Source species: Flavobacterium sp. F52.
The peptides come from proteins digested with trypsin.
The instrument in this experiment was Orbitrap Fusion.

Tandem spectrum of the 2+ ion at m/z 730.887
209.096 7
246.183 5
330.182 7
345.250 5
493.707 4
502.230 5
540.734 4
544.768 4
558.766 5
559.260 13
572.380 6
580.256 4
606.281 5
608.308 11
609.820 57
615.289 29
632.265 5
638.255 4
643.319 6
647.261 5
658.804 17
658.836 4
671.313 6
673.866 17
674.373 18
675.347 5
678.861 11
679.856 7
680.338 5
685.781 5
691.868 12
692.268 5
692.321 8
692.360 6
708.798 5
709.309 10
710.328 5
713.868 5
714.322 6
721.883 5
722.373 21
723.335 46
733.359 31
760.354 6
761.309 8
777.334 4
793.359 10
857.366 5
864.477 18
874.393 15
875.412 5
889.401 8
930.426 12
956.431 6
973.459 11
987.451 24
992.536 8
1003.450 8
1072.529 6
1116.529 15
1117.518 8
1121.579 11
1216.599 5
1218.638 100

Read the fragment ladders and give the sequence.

Precursor m/z = 730.887, charge = 2+, neutral mass = 1459.759 Da.

We read the y series from the C-terminus, starting from water plus a proton (19.018):
y2 246.183: +227.165 = a gap, perhaps K + V
y3 345.250: +99.067 = V
y5 572.380: +227.130 = a gap, perhaps A + R, or L/I + N, or Q + V
y7 864.477: +292.097 = a gap, perhaps E + Y
y8 992.536: +128.059 = Q
y9 1121.579: +129.043 = E
y10 1218.638: +97.059 = P
Subtracting the last y ion from MH+: 242.13 = a gap, perhaps E + L/I, or K + N

From the N-terminus, the b series, with one proton (1.007) as its origin:
b ion 760.354: +759.347 = a gap, left open
b ion 889.401: +129.047 = E
b ion 1003.450: +114.049 = N
b ion 1116.529: +113.079 = L/I
From the last b ion to the whole peptide (MH+ - H2O): 326.23 = a gap, left open

Given the precursor mass, the b ion at 760.354 and the y ion at 864.477 break bonds that are 163.06 apart: Y

These singly charged ions give only part of the sequence: (242.13 Da)PEQYENLV(227.165 Da). Any L could be I.

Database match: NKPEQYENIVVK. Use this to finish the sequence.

242.13 = NK (calculated 242.138)
227.165 = VK (calculated 227.163)
Total: 1459.767 Da calculated, 1459.759 Da from the precursor.

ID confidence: 99%
Matched peaks:
| m/z | ion |
|---|---|
| 1218.638 | y10 |
| 609.820 | y10++ |
| 722.373 | parent-NH3++ |
| 864.477 | y7 |
| 674.373 | y11++ isotope |
| 673.866 | y11++ |
| 1116.529 | b9 |
| 608.308 | b10++ |
| 1121.579 | y9 |
| 761.309 | int PEQYEN |
| 992.536 | y8 |
| 1003.450 | b8 |
| 889.401 | b7 |
| 760.354 | b6 |
| 572.380 | y5 |
| 246.183 | y2 |
| 345.250 | y3 |
| 502.230 | b8++ |
| 647.261 | int PEQYE |
| 721.883 | parent-H2O++ |
| 558.766 | b9++ |
| 493.707 | b8-NH3++ |